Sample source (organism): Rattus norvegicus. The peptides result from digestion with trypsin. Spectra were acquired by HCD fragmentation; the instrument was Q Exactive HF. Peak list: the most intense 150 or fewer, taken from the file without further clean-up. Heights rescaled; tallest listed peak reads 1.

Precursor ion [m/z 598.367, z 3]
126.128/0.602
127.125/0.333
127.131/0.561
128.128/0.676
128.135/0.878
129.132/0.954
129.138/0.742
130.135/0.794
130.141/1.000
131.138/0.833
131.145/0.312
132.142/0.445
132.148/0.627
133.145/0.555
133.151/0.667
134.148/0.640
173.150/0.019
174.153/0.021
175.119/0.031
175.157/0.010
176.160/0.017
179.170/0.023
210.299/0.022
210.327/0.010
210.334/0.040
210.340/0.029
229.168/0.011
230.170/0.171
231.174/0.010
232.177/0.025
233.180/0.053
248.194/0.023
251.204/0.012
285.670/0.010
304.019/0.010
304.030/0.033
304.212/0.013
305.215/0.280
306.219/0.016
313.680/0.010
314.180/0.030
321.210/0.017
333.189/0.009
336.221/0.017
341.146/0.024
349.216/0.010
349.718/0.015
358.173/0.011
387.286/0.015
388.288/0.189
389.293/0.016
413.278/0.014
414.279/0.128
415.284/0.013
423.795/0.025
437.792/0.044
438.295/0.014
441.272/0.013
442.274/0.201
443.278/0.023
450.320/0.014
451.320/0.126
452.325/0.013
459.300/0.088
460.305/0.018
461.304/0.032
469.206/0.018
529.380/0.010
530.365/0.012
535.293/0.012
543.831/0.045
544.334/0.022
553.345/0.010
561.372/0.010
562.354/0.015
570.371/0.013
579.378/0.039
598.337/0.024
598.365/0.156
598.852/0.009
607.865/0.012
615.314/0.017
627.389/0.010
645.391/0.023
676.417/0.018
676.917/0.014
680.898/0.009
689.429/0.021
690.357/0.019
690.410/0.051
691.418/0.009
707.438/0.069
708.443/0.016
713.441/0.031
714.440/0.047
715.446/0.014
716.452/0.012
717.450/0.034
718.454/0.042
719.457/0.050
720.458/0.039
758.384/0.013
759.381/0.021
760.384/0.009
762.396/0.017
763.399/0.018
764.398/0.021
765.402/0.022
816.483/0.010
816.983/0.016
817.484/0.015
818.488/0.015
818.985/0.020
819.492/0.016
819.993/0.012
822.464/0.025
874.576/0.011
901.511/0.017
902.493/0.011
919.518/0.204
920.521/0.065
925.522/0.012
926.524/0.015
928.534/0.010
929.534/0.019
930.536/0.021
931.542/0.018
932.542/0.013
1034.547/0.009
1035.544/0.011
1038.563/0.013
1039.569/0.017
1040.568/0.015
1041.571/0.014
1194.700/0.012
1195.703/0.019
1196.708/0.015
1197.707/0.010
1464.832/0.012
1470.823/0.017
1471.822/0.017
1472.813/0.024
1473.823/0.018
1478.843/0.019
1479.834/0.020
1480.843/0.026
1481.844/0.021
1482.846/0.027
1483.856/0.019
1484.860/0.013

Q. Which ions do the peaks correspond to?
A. 451.320 [y_1], 579.378 [y_2], 707.438 [y_3], 822.464 [y_4], 919.518 [y_5], 676.417 [y_6++], 442.274 [b_1], 874.576 [b_2], 437.792 [b_2++], 543.831 [b_4++], 607.865 [b_5++], 561.372 [y_2-H2O], 562.354 [y_2-NH3], 689.429 [y_3-H2O], 690.410 [y_3-NH3], 901.511 [y_5-H2O], 902.493 [y_5-NH3], 414.279 [a_1], 598.365 [prec+++], 341.146 [internal PDQ], 469.206 [internal PDQQ], 645.391 [internal K[TMTpro]PD], 305.215 [intact tag], 126.128 [tag reporter], 127.125 [tag reporter], 127.131 [tag reporter], 128.128 [tag reporter], 128.135 [tag reporter], 129.132 [tag reporter], 129.138 [tag reporter], 130.135 [tag reporter], 130.141 [tag reporter], 131.138 [tag reporter], 131.145 [tag reporter], 132.142 [tag reporter], 132.148 [tag reporter], 133.145 [tag reporter], 133.151 [tag reporter], 134.148 [tag reporter], 306.219 [intact tag 13C], 415.284 [a_1 13C], 438.295 [b_2++ 13C], 443.278 [b_1 13C], 452.325 [y_1 13C], 544.334 [b_4++ 13C], 676.917 [y_6++ 13C], 691.418 [y_3-NH3 13C], 708.443 [y_3 13C], 920.521 [y_5 13C]

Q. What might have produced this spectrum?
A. [TMTpro]-HK[TMTpro]PDQQK[TMTpro]
Reliability: 0.99
Other contenders: -